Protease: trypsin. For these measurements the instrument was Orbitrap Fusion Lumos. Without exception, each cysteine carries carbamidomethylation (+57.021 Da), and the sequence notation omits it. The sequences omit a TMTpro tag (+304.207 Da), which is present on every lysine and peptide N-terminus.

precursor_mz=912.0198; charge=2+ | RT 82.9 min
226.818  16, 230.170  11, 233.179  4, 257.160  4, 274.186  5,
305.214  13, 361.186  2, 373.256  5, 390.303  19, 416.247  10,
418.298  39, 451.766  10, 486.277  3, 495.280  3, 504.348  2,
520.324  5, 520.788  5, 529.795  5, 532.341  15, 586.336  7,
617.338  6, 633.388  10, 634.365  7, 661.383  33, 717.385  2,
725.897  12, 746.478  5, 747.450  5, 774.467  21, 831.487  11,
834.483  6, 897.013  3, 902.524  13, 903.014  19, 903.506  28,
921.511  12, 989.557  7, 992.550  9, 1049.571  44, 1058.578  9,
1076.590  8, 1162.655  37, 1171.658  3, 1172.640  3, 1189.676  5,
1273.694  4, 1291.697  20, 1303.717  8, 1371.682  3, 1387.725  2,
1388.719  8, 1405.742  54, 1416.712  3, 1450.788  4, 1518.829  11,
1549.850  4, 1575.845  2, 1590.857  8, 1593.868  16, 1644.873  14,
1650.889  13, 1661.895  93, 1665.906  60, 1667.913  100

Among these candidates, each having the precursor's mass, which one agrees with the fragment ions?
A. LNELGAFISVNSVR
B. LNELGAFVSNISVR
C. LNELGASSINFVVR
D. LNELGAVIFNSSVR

LNELGASSINFVVR (C).

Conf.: very high
Fragment ions:
m/z 274.186: y2
m/z 373.256: y3
m/z 520.324: y4
m/z 634.365: y5
m/z 747.450: y6
m/z 834.483: y7
m/z 921.511: y8
m/z 992.550: y9
m/z 1049.571: y10
m/z 1162.655: y11
m/z 1291.697: y12
m/z 1405.742: y13
m/z 418.298: b1
m/z 532.341: b2
m/z 661.383: b3
m/z 774.467: b4
m/z 831.487: b5
m/z 902.524: b6
m/z 989.557: b7
m/z 1076.590: b8
m/z 1189.676: b9
m/z 1303.717: b10
m/z 1450.788: b11
m/z 1549.850: b12
m/z 257.160: y2-NH3
m/z 617.338: y5-NH3
m/z 1273.694: y12-H2O
m/z 1387.725: y13-H2O
m/z 1388.719: y13-NH3
m/z 1058.578: b8-H2O
m/z 1171.658: b9-H2O
m/z 1172.640: b9-NH3
m/z 390.303: a1
m/z 504.348: a2
m/z 633.388: a3
m/z 903.014: parent-H2O++
m/z 903.506: parent-NH3++
m/z 361.186: internal NFV
m/z 305.214: intact tag